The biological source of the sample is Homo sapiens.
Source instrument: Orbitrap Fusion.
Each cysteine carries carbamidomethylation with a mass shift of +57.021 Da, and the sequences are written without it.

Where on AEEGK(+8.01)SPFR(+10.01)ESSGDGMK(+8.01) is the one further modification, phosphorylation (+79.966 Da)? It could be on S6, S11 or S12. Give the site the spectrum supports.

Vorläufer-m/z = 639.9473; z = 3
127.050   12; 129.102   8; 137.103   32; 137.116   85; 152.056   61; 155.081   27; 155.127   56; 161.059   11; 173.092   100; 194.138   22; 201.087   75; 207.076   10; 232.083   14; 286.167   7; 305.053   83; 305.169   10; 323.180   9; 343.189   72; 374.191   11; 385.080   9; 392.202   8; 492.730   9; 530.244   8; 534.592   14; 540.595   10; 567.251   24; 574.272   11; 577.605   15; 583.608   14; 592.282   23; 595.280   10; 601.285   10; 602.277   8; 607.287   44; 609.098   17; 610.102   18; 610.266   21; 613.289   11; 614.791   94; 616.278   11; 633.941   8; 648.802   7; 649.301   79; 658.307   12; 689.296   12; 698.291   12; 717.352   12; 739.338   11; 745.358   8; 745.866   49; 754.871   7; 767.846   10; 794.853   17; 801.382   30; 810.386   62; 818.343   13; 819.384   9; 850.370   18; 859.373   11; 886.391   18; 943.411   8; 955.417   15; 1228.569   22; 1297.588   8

Take y11++ at 614.791, y8 at 818.343 and y11 at 1228.569: this evidence fits S6 and not S11. Ion evidence (y11++ at 614.791, y8 at 818.343 and y11 at 1228.569) fits S6, not S12. Position of the modification: S6. Written out: AEEGK(+8.01)S(+79.97)PFR(+10.01)ESSGDGMK(+8.01).

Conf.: firm, 99%
Marked peaks:
  155.127 y1 +K(+8.01)
  286.167 y2 +M
  343.189 y3 +G
  689.296 y7
  818.343 y8 +E
  492.730 y9++ +R(+10.01)
  1228.569 y11 +PF
  614.791 y11++
  698.291 y12++ +S(+79.97)
  794.853 y14++ +GK(+8.01)
  530.244 y14+++
  859.373 y15++ +E
  201.087 b2 +AE
  137.116 y1-H2O
  1297.588 y12-H3PO4
  649.301 y12-H3PO4++
  717.352 y13-H3PO4++
  745.866 y14-H3PO4++
  810.386 y15-H3PO4++
  850.370 y15-H2O++
  592.282 b6-H3PO4
  739.338 b14-H3PO4++
  767.846 b15-H3PO4++
  173.092 a2
  607.287 prec-H3PO4+++
  633.941 prec-H2O+++
  194.138 internal GK(+8.01)
  305.169 internal EGK(+8.01)-H2O
  323.180 internal EGK(+8.01)